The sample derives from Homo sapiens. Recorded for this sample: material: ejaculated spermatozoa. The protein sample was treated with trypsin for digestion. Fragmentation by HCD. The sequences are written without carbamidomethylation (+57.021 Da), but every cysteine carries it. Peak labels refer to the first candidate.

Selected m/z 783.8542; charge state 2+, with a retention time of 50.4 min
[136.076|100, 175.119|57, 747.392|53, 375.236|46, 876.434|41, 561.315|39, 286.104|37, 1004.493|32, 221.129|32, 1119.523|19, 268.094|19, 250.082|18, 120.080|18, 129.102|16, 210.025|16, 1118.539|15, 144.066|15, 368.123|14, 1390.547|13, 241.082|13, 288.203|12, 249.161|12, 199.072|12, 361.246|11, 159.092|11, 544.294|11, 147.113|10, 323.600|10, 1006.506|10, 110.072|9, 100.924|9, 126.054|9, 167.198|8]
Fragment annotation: 175.12 is y1 | 288.20 is y2 | 375.24 is y3 | 561.32 is y4 | 747.39 is y5 | 876.43 is y6 | 1004.49 is y7 | 1118.54 is y8 | 286.10 is b2 | 268.09 is b2-H2O | 144.07 is a1 | 136.08 is imm(Y) | 159.09 is imm(W)
Best candidate: (+42.01)-ENYNQEWWSLR, 99%
Formula: C71H95N19O22
Theoretical neutral mass: 1565.6899 Da
Mass error: +2.5 ppm
Share of listed intensity explained: 64%
Backbone bonds with an ion: 9 of 10
From protein: Angiotensin-converting enzyme (ACE, P12821)
Taxon: Homo sapiens